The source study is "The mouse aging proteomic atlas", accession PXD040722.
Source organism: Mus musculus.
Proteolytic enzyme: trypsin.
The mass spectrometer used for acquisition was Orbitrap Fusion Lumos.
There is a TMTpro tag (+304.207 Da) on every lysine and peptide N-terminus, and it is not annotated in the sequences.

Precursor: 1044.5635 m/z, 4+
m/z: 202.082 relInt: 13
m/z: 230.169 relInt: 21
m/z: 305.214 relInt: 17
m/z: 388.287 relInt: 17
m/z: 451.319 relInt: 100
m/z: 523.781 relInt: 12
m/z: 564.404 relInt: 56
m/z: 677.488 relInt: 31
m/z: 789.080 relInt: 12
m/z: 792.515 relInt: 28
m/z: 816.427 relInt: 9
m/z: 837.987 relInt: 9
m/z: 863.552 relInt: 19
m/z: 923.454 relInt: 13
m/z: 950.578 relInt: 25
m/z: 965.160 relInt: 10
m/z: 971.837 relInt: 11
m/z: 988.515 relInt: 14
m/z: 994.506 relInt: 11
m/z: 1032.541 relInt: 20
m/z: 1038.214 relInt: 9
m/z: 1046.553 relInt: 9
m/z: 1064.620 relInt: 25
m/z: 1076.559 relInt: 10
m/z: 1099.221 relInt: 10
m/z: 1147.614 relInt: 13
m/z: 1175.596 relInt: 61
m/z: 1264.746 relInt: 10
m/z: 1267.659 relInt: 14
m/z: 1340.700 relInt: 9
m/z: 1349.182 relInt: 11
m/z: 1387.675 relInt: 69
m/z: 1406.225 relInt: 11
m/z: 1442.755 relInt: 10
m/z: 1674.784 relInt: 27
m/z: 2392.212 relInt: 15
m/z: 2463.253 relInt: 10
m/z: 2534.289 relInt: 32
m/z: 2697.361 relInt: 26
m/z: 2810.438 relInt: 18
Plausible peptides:
1. QREEQAEPDGTEVADKAAYLTSLNSADLLK (very strong)
Error: +0.8 ppm
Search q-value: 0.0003
Source protein: Myosin-4 (Myh4, Q5SX39)
Position in protein: 371-400
Measured neutral mass: 4174.225 Da
Marked peaks:
mz,ion
202.082,internal NS
305.214,intact tag
451.319,y1
523.781,b6^2
564.404,y2
677.488,y3
792.515,y4
863.552,y5
950.578,y6
1046.553,b6
1064.620,y7
1175.596,b7
1264.746,y9
1267.659,b18^2
1349.182,b19^2
1387.675,b9
1674.784,b12
2392.212,b16
2463.253,b17
2534.289,b18
2697.361,b19
2810.438,b20